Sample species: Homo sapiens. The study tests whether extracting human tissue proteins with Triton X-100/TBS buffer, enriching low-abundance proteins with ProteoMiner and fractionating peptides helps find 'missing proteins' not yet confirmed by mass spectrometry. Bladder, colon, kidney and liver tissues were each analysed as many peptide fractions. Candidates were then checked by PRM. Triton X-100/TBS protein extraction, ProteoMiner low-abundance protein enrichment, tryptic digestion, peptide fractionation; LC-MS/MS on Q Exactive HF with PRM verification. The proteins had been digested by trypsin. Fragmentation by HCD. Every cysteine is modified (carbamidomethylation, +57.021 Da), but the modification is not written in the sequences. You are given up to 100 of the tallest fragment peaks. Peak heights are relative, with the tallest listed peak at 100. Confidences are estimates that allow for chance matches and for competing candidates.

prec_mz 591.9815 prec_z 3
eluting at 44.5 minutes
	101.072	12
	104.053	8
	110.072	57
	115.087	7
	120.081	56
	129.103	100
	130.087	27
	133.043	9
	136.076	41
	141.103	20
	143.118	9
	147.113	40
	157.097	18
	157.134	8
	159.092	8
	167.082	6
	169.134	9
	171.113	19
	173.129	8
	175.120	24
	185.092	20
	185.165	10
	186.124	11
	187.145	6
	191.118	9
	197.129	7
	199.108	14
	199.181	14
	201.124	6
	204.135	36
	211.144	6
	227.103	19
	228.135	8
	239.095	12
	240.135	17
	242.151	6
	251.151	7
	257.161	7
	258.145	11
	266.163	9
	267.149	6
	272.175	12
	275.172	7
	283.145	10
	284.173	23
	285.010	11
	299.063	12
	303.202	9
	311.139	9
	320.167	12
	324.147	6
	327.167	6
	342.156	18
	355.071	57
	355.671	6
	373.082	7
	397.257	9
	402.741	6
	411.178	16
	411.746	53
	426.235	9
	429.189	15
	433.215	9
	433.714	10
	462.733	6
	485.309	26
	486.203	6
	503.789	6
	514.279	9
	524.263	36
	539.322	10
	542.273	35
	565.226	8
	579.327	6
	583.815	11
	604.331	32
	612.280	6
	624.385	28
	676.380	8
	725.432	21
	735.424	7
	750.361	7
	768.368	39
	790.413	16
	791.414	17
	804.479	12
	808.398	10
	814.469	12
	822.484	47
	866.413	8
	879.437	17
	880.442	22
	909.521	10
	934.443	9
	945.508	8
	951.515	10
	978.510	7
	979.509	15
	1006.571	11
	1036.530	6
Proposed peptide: GFHSLPEPSPTGAVIHK (0.99)
Theoretical neutral mass: 1772.9210 Da | Share of listed intensity explained: 48% | Organism: Homo sapiens | Precursor neutral mass: 1772.923 Da
Marked peaks:
mz,ion
110.072,immonium H
120.081,immonium F
129.103,y1-18
130.087,y1-17
147.113,y1
228.135,internal-GAV
266.163,y2-18
284.173,y2
320.167,b6^2
324.147,b3-18
327.167,internal-PTGA
342.156,b3
397.257,y3
402.741,y8-18^2
411.178,b4-18
411.746,y8^2
426.235,internal-PTGAV
429.189,b4
433.215,b8^2
433.714,b8^2 13C
503.789,y10^2
514.279,a5
524.263,b5-18
539.322,internal-PTGAVI
542.273,b5
624.385,y6
725.432,y7
750.361,b7-18
768.368,b7
804.479,y8-18
822.484,y8
909.521,y9
934.443,b9-18
1006.571,y10